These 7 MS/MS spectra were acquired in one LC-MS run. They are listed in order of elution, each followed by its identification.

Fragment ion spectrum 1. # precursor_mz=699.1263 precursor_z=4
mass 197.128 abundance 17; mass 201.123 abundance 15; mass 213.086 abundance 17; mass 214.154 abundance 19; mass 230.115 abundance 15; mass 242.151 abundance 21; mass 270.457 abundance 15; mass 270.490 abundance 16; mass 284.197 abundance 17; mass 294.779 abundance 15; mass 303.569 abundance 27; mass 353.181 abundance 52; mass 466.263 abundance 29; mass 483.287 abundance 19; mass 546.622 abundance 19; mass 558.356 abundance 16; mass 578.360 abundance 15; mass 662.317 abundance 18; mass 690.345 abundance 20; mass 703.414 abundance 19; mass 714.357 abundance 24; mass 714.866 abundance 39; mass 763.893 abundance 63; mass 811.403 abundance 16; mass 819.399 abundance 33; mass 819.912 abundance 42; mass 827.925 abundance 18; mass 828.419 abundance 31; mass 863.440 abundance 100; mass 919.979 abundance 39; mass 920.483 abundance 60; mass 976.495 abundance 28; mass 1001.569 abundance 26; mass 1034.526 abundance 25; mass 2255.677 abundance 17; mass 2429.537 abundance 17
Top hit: QLQLLETQLAQVSQHVSDLEEQKK isolated at M+1 [good, 90%]
Annotation:
mass 197.128 abundance 17 id ?; mass 201.123 abundance 15 id ?; mass 213.086 abundance 17 id ?; mass 214.154 abundance 19 id a2; mass 230.115 abundance 15 id internal TQ; mass 242.151 abundance 21 id b2; mass 270.457 abundance 15 id ?; mass 270.490 abundance 16 id ?; mass 284.197 abundance 17 id ?; mass 294.779 abundance 15 id ?; mass 303.569 abundance 27 id ?; mass 353.181 abundance 52 id b3-NH3; mass 466.263 abundance 29 id b4-NH3; mass 483.287 abundance 19 id b4; mass 546.622 abundance 19 id ?; mass 558.356 abundance 16 id ?; mass 578.360 abundance 15 id b5-H2O; mass 662.317 abundance 18 id ?; mass 690.345 abundance 20 id ?; mass 703.414 abundance 19 id ?; mass 714.357 abundance 24 id y12++; mass 714.866 abundance 39 id ?; mass 763.893 abundance 63 id y13++; mass 811.403 abundance 16 id ?; mass 819.399 abundance 33 id y14-NH3++; mass 819.912 abundance 42 id ?; mass 827.925 abundance 18 id y14++; mass 828.419 abundance 31 id ?; mass 863.440 abundance 100 id y15++; mass 919.979 abundance 39 id y16++; mass 920.483 abundance 60 id y16++ isotope; mass 976.495 abundance 28 id y8; mass 1001.569 abundance 26 id ?; mass 1034.526 abundance 25 id y18++; mass 2255.677 abundance 17 id ?; mass 2429.537 abundance 17 id ?

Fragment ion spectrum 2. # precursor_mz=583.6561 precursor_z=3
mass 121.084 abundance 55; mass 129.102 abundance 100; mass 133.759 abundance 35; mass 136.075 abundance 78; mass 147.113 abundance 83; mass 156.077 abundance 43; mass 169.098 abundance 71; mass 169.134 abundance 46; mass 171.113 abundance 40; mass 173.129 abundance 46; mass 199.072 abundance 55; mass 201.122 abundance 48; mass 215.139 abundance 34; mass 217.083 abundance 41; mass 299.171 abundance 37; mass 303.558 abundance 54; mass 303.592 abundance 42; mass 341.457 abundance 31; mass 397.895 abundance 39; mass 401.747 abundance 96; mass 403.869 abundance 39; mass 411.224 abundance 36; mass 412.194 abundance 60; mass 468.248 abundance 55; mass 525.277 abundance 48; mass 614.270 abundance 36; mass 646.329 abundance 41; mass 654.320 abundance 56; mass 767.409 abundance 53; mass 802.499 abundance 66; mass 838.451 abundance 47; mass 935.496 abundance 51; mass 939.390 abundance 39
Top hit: ISSVQSIVPALEIANAH [firm, 99%]
Annotation:
mass 121.084 abundance 55 id ?; mass 129.102 abundance 100 id ?; mass 133.759 abundance 35 id ?; mass 136.075 abundance 78 id ?; mass 147.113 abundance 83 id ?; mass 156.077 abundance 43 id y1; mass 169.098 abundance 71 id ?; mass 169.134 abundance 46 id ?; mass 171.113 abundance 40 id ?; mass 173.129 abundance 46 id a2; mass 199.072 abundance 55 id ?; mass 201.122 abundance 48 id b2; mass 215.139 abundance 34 id ?; mass 217.083 abundance 41 id ?; mass 299.171 abundance 37 id internal IAN; mass 303.558 abundance 54 id ?; mass 303.592 abundance 42 id ?; mass 341.457 abundance 31 id ?; mass 397.895 abundance 39 id ?; mass 401.747 abundance 96 id ?; mass 403.869 abundance 39 id ?; mass 411.224 abundance 36 id internal PALE; mass 412.194 abundance 60 id y4; mass 468.248 abundance 55 id y9++; mass 525.277 abundance 48 id y5; mass 614.270 abundance 36 id ?; mass 646.329 abundance 41 id ?; mass 654.320 abundance 56 id y6; mass 767.409 abundance 53 id y7; mass 802.499 abundance 66 id ?; mass 838.451 abundance 47 id y8; mass 935.496 abundance 51 id y9; mass 939.390 abundance 39 id ?

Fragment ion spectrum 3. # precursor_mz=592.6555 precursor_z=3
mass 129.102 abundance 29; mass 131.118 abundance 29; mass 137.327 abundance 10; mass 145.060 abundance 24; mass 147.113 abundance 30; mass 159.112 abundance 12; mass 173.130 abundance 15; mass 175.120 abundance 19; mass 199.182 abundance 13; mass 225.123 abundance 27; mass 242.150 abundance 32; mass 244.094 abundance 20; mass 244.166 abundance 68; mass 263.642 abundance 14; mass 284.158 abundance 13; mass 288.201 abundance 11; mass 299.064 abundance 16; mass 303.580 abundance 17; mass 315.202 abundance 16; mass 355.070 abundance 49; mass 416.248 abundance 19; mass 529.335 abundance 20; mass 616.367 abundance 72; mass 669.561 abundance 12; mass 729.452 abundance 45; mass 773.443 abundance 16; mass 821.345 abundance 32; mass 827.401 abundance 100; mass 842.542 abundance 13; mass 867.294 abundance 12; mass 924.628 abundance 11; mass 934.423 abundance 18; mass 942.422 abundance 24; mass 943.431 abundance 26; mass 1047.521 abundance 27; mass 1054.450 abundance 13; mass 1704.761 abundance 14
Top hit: GSSGGIQPDLLISLTAPK plus a sodium ion in place of a proton (+21.982 Da), site not determined [good, 90%]
Annotation:
mass 129.102 abundance 29 id y1-H2O; mass 131.118 abundance 29 id ?; mass 137.327 abundance 10 id ?; mass 145.060 abundance 24 id b2; mass 147.113 abundance 30 id y1; mass 159.112 abundance 12 id ?; mass 173.130 abundance 15 id ?; mass 175.120 abundance 19 id ?; mass 199.182 abundance 13 id ?; mass 225.123 abundance 27 id ?; mass 242.150 abundance 32 id internal IQ; mass 244.094 abundance 20 id ?; mass 244.166 abundance 68 id y2; mass 263.642 abundance 14 id ?; mass 284.158 abundance 13 id ?; mass 288.201 abundance 11 id ?; mass 299.064 abundance 16 id ?; mass 303.580 abundance 17 id ?; mass 315.202 abundance 16 id y3; mass 355.070 abundance 49 id ?; mass 416.248 abundance 19 id y4; mass 529.335 abundance 20 id y5; mass 616.367 abundance 72 id y6; mass 669.561 abundance 12 id ?; mass 729.452 abundance 45 id y7; mass 773.443 abundance 16 id ?; mass 821.345 abundance 32 id b9; mass 827.401 abundance 100 id ?; mass 842.542 abundance 13 id y8; mass 867.294 abundance 12 id ?; mass 924.628 abundance 11 id ?; mass 934.423 abundance 18 id b10; mass 942.422 abundance 24 id ?; mass 943.431 abundance 26 id ?; mass 1047.521 abundance 27 id b11; mass 1054.450 abundance 13 id ?; mass 1704.761 abundance 14 id ?

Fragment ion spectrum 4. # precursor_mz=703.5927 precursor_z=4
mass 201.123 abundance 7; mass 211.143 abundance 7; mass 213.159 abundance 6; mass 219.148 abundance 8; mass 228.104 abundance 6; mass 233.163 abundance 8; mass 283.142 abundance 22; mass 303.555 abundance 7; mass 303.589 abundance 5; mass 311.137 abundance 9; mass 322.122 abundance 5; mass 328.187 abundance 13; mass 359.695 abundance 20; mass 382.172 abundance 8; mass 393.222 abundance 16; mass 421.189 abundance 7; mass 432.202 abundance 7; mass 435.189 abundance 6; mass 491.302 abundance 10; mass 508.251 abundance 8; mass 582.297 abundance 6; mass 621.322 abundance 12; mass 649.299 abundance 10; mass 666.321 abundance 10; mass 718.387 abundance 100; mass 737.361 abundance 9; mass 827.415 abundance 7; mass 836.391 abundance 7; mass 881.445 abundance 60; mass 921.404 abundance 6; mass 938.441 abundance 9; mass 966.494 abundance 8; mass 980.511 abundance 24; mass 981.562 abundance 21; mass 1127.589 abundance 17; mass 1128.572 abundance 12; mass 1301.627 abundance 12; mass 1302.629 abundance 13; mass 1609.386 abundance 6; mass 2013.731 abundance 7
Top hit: YFAGNLASGGAAGATSLC[Propionamide]FVYPLDFAR isolated at M+1 [good, 90%]
Annotation:
mass 201.123 abundance 7 id internal SL; mass 211.143 abundance 7 id internal PL; mass 213.159 abundance 6 id ?; mass 219.148 abundance 8 id ?; mass 228.104 abundance 6 id ?; mass 233.163 abundance 8 id ?; mass 283.142 abundance 22 id a2; mass 303.555 abundance 7 id ?; mass 303.589 abundance 5 id ?; mass 311.137 abundance 9 id b2; mass 322.122 abundance 5 id internal C[Propionamide]F; mass 328.187 abundance 13 id ?; mass 359.695 abundance 20 id y6++; mass 382.172 abundance 8 id b3; mass 393.222 abundance 16 id y3; mass 421.189 abundance 7 id b4-H2O; mass 432.202 abundance 7 id ?; mass 435.189 abundance 6 id ?; mass 491.302 abundance 10 id ?; mass 508.251 abundance 8 id y4; mass 582.297 abundance 6 id ?; mass 621.322 abundance 12 id y5; mass 649.299 abundance 10 id b6-NH3; mass 666.321 abundance 10 id b6; mass 718.387 abundance 100 id y6; mass 737.361 abundance 9 id b7; mass 827.415 abundance 7 id ?; mass 836.391 abundance 7 id ?; mass 881.445 abundance 60 id y7; mass 921.404 abundance 6 id b10-NH3; mass 938.441 abundance 9 id b10; mass 966.494 abundance 8 id ?; mass 980.511 abundance 24 id y8; mass 981.562 abundance 21 id ?; mass 1127.589 abundance 17 id y9; mass 1128.572 abundance 12 id ?; mass 1301.627 abundance 12 id y10; mass 1302.629 abundance 13 id y10 isotope; mass 1609.386 abundance 6 id ?; mass 2013.731 abundance 7 id ?

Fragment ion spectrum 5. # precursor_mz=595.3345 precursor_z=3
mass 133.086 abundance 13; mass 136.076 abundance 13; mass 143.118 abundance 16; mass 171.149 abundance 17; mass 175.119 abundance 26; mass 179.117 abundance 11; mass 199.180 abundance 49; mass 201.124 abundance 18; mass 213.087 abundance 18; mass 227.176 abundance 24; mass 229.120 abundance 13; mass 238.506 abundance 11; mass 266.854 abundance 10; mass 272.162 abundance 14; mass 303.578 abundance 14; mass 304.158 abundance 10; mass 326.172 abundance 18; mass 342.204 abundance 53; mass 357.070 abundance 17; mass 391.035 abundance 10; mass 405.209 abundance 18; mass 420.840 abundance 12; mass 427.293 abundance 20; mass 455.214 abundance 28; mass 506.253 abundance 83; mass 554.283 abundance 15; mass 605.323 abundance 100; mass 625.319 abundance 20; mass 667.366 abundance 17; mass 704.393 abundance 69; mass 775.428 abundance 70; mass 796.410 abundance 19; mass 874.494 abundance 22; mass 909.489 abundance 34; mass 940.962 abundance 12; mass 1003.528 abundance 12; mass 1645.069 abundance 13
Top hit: LLDIPDLEVAVVTTER isolated at M+1 [firm, 99%]
Annotation:
mass 133.086 abundance 13 id ?; mass 136.076 abundance 13 id ?; mass 143.118 abundance 16 id ?; mass 171.149 abundance 17 id ?; mass 175.119 abundance 26 id y1; mass 179.117 abundance 11 id ?; mass 199.180 abundance 49 id a2; mass 201.124 abundance 18 id internal VT; mass 213.087 abundance 18 id internal PD; mass 227.176 abundance 24 id b2; mass 229.120 abundance 13 id ?; mass 238.506 abundance 11 id ?; mass 266.854 abundance 10 id ?; mass 272.162 abundance 14 id ?; mass 303.578 abundance 14 id ?; mass 304.158 abundance 10 id y2; mass 326.172 abundance 18 id internal DIP; mass 342.204 abundance 53 id b3; mass 357.070 abundance 17 id ?; mass 391.035 abundance 10 id ?; mass 405.209 abundance 18 id y3; mass 420.840 abundance 12 id ?; mass 427.293 abundance 20 id ?; mass 455.214 abundance 28 id internal PDLE; mass 506.253 abundance 83 id y4; mass 554.283 abundance 15 id internal PDLEV; mass 605.323 abundance 100 id y5; mass 625.319 abundance 20 id internal PDLEVA; mass 667.366 abundance 17 id b6; mass 704.393 abundance 69 id y6; mass 775.428 abundance 70 id y7; mass 796.410 abundance 19 id ?; mass 874.494 abundance 22 id y8; mass 909.489 abundance 34 id b8; mass 940.962 abundance 12 id ?; mass 1003.528 abundance 12 id y9; mass 1645.069 abundance 13 id ?

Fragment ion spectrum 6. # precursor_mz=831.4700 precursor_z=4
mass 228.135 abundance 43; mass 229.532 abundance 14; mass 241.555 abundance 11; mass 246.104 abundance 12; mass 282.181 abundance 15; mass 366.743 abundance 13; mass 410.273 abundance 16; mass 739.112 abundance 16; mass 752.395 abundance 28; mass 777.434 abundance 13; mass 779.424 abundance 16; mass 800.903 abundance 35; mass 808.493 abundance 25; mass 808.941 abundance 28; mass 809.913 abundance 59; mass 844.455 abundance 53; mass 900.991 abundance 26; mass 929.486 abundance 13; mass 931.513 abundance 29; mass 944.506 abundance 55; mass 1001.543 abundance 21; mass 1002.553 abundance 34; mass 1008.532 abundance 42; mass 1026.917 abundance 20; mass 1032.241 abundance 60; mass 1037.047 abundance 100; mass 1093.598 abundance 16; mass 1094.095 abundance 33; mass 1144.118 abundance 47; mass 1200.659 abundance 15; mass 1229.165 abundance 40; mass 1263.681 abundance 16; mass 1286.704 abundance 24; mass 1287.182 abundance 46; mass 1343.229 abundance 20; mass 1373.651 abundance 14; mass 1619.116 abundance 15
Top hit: QVPALKIDGITIGQSLAIIEYLEETRPTPR isolated at M+1 [good, 90%]
Annotation:
mass 228.135 abundance 43 id b2; mass 229.532 abundance 14 id ?; mass 241.555 abundance 11 id ?; mass 246.104 abundance 12 id ?; mass 282.181 abundance 15 id internal PAL; mass 366.743 abundance 13 id b7-H2O++; mass 410.273 abundance 16 id internal PALK; mass 739.112 abundance 16 id ?; mass 752.395 abundance 28 id y12++; mass 777.434 abundance 13 id ?; mass 779.424 abundance 16 id ?; mass 800.903 abundance 35 id ?; mass 808.493 abundance 25 id ?; mass 808.941 abundance 28 id y13++; mass 809.913 abundance 59 id ?; mass 844.455 abundance 53 id y14++; mass 900.991 abundance 26 id y15++; mass 929.486 abundance 13 id ?; mass 931.513 abundance 29 id ?; mass 944.506 abundance 55 id y16++; mass 1001.543 abundance 21 id ?; mass 1002.553 abundance 34 id ?; mass 1008.532 abundance 42 id y17++; mass 1026.917 abundance 20 id ?; mass 1032.241 abundance 60 id y28+++; mass 1037.047 abundance 100 id y18++; mass 1093.598 abundance 16 id y19++; mass 1094.095 abundance 33 id y19++ isotope; mass 1144.118 abundance 47 id y20++; mass 1200.659 abundance 15 id y21++; mass 1229.165 abundance 40 id y22++; mass 1263.681 abundance 16 id ?; mass 1286.704 abundance 24 id y23++; mass 1287.182 abundance 46 id ?; mass 1343.229 abundance 20 id y24++; mass 1373.651 abundance 14 id y11-NH3; mass 1619.116 abundance 15 id ?

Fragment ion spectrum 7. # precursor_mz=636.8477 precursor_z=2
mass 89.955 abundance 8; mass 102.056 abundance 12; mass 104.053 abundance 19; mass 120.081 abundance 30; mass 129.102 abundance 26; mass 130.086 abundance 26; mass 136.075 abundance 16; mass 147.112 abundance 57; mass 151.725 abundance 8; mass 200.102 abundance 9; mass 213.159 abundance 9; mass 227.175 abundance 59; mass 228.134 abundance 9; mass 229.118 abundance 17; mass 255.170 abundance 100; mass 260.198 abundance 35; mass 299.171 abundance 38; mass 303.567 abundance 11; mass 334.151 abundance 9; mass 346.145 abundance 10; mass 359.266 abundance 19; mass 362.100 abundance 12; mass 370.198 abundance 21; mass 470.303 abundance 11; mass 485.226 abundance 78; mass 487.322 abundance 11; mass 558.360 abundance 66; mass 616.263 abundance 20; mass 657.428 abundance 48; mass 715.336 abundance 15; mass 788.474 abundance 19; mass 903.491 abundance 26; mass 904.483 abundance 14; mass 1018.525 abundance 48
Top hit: [Formyl]-LIDDMVAQVLK [good, 90%]
Annotation:
mass 89.955 abundance 8 id ?; mass 102.056 abundance 12 id ?; mass 104.053 abundance 19 id immonium M; mass 120.081 abundance 30 id ?; mass 129.102 abundance 26 id y1-H2O; mass 130.086 abundance 26 id y1-NH3; mass 136.075 abundance 16 id ?; mass 147.112 abundance 57 id y1; mass 151.725 abundance 8 id ?; mass 200.102 abundance 9 id internal AQ; mass 213.159 abundance 9 id internal VL; mass 227.175 abundance 59 id a2; mass 228.134 abundance 9 id internal QV; mass 229.118 abundance 17 id internal ID; mass 255.170 abundance 100 id b2; mass 260.198 abundance 35 id y2; mass 299.171 abundance 38 id internal VAQ; mass 303.567 abundance 11 id ?; mass 334.151 abundance 9 id ?; mass 346.145 abundance 10 id internal DMV; mass 359.266 abundance 19 id y3; mass 362.100 abundance 12 id internal DDM; mass 370.198 abundance 21 id b3; mass 470.303 abundance 11 id y4-NH3; mass 485.226 abundance 78 id b4; mass 487.322 abundance 11 id y4; mass 558.360 abundance 66 id y5; mass 616.263 abundance 20 id b5; mass 657.428 abundance 48 id y6; mass 715.336 abundance 15 id b6; mass 788.474 abundance 19 id y7; mass 903.491 abundance 26 id y8; mass 904.483 abundance 14 id ?; mass 1018.525 abundance 48 id y9

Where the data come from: In terms of species, the sample is from Bos taurus. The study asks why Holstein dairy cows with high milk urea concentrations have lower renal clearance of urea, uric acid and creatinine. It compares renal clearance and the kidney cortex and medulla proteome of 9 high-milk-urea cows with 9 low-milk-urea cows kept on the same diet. Conditions of this sample: strain: German Holstein; material: kidney cortex and medulla; medium: total mixed ration, 15% crude protein. Cleavage enzyme: trypsin. MS instrument: Q Exactive HF.